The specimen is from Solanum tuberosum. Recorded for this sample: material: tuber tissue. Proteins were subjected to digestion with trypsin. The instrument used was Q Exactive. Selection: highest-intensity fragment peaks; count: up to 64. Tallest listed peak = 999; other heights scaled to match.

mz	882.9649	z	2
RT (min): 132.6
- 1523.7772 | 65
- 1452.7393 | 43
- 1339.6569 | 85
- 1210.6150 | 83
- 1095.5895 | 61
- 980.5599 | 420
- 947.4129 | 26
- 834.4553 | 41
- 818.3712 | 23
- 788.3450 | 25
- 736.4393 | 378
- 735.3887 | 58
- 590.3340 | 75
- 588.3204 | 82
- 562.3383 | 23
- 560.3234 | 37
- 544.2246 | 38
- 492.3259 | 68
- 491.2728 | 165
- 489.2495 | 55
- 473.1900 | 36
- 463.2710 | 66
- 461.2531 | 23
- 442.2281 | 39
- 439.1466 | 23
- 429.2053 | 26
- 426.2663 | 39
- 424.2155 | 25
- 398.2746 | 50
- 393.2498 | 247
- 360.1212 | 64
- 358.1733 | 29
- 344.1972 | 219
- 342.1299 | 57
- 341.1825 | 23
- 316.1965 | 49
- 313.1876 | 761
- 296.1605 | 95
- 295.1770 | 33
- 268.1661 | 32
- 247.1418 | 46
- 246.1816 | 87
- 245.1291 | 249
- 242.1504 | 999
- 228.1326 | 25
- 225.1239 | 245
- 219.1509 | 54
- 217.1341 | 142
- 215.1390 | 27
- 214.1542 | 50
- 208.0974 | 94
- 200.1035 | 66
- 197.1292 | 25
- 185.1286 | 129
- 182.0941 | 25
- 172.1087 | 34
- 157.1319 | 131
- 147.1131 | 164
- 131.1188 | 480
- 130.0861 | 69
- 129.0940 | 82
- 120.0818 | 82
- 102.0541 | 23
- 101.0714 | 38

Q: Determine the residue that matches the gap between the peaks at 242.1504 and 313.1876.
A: They sit 71.0372 apart, and that matches alanine (A) (residue mass 71.0371).

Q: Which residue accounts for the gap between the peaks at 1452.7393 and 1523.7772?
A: Between the peaks lies a gap of 71.0379, matching alanine (A), for which the residue mass is 71.0371.

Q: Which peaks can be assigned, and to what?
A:
y1: 147.1131
y2: 246.1816
y3: 393.2498
y6: 736.4393
y8: 980.5599
y9: 1095.5895
y10: 1210.6150
y11: 1339.6569
y12: 1452.7393
y13: 1523.7772
b2: 242.1504
b3: 313.1876
y1-NH3: 130.0861
b2-NH3: 225.1239
b3-H2O: 295.1770
b3-NH3: 296.1605
a2: 214.1542
internal AL-CO: 157.1319
internal QA-CO: 172.1087
internal AL: 185.1286
internal QA: 200.1035
internal PF-CO: 217.1341
internal FV-CO: 219.1509
internal PF: 245.1291
internal FV: 247.1418
internal PFV: 344.1972
internal QALE: 442.2281
internal LEDD: 473.1900
internal PFPF: 489.2495
internal PFPFV: 588.3204
internal PFVFV: 590.3340
internal PFPFVF: 735.3887
immonium Q: 101.0714
immonium E: 102.0541
immonium F: 120.0818

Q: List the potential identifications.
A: LQALEDDPFPFVFVK
Conf.: 99%

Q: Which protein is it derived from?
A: Uncharacterized protein (KY290_018065, A0ABQ7VF71), residues 203 to 217.

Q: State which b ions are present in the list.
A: b2 and b3.